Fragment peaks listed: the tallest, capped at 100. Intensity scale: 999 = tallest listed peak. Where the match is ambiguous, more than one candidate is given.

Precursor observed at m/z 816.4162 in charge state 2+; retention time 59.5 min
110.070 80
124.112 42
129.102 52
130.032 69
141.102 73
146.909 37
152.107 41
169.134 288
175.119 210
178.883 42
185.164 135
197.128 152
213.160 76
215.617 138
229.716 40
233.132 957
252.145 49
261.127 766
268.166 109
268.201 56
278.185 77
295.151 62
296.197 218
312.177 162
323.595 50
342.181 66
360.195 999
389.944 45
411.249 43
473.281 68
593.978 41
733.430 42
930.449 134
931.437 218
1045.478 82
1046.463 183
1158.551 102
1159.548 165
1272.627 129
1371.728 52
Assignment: M[Oxidation]IVILDN[Deamidated]GGQYVHR, 0.75; alternatively M[Oxidation]IVILDNGGQ[Deamidated]YVHR, 0.10; alternatively other, 0.15
Positional isomers that this scan does not fully resolve.
Source protein: GMP synthase [glutamine-hydrolyzing] subunit A (guaAA, Q58970); Precursor neutral mass: 1630.818 Da
Identified fragments, assuming the first: imm. H (110.070), y(1) (175.119), internal IV-CO (185.164), b(2)-CH4SO (197.128), internal IV (213.160), a(2) (233.132), b(2) (261.127), y(2)-NH3 (295.151), b(3)-CH4SO (296.197), y(2) (312.177), b(3)-H2O (342.181), b(3) (360.195), y(3) (411.249), b(4) (473.281), b(9) (930.449), y(8) (931.437), y(9) (1046.463), y(10) (1159.548), y(11) (1272.627)

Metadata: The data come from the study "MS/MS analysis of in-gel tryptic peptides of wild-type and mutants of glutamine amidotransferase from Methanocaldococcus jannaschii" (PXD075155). Organism(s): Methanocaldococcus jannaschii. Conditions of this sample: material: purified recombinant glutamine amidotransferase, in-gel tryptic peptides; genotype: D110N substitution. Digestion was done with trypsin. Mass spectrometer used: Q Exactive HF.